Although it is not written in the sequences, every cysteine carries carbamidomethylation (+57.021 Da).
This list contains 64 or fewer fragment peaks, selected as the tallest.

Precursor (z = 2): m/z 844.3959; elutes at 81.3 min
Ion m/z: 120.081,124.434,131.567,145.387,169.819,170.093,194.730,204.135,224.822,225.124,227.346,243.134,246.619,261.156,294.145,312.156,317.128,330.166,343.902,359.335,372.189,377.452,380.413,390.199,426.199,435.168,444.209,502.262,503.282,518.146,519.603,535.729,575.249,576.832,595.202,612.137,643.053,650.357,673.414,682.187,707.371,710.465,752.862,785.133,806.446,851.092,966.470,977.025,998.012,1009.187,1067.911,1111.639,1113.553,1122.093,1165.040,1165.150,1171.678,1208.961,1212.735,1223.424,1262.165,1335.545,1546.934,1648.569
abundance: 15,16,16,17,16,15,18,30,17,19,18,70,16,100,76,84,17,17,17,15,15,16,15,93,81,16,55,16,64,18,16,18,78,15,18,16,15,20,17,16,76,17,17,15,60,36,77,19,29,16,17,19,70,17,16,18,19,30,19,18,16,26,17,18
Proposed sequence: ITN(deam)NMFCVGFLEGGK
Reliability: firm
Also possible: none in contention
Mods: deamidation on N3 | Calculated monoisotopic mass: 1686.7746 Da | Share of listed intensity explained: 55% | Backbone bonds with an ion: 11 of 14 | From protein: Trypsin-2 (PRSS2, P07478) | Protein positions: 179-193 | Species: Homo sapiens | Precursor neutral mass: 1686.777 Da | Order taken from the database: I1-N3, G14-K15
Peak identities: 204.14 y2, 261.16 y3, 390.20 y4, 503.28 y5, 650.36 y6, 707.37 y7, 806.45 y8, 966.47 y9, 1113.55 y10, 330.17 b3, 444.21 b4, 575.25 b5, 372.19 y4-H2O, 312.16 b3-H2O, 426.20 b4-H2O, 225.12 internal LE-H2O, 243.13 internal LE, 317.13 internal CVG, 120.08 immonium F

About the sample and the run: Sample source (organism): Homo sapiens. Experimental condition: clinical group: histologically normal; time: adult; material: pancreas; extract: basic reversed-phase peptide fractionation; method: basic reversed-phase fractionation, LTQ Orbitrap Elite; fraction: 07. Protein digestion was performed with trypsin. The spectra were recorded with HCD fragmentation.